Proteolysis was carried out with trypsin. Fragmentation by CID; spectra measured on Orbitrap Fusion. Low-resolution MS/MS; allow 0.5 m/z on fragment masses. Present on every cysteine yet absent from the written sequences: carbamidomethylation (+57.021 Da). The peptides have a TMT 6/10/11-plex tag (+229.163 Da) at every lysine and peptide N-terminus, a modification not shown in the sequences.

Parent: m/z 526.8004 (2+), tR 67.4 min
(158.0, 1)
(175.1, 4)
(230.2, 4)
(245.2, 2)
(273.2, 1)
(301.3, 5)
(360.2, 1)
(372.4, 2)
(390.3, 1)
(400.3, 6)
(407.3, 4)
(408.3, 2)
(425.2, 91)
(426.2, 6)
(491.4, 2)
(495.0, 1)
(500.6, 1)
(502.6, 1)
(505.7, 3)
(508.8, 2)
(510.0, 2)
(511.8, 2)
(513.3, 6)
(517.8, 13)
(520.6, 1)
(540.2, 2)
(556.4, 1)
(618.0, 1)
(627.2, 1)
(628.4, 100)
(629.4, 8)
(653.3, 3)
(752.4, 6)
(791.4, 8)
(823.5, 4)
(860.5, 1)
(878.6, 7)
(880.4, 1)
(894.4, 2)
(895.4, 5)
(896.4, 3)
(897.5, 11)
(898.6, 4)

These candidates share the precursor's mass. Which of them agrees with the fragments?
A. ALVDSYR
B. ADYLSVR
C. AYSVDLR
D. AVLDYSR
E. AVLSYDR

The answer is D. Count the b and y ions that match: 8 for A, 4 for B, 5 for C, 11 for D and 8 for E.

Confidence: almost certain
Ion assignments:
175.1,y1+
245.2,y2-NH3+
301.3,b1+
400.3,b2+
407.3,y3-H2O+
425.2,y3+
426.2,y3+ isotope
513.3,b3+
517.8,precursor-H2O++
628.4,b4+
629.4,b4+ isotope
653.3,y5+
752.4,y6+
791.4,b5+
878.6,b6+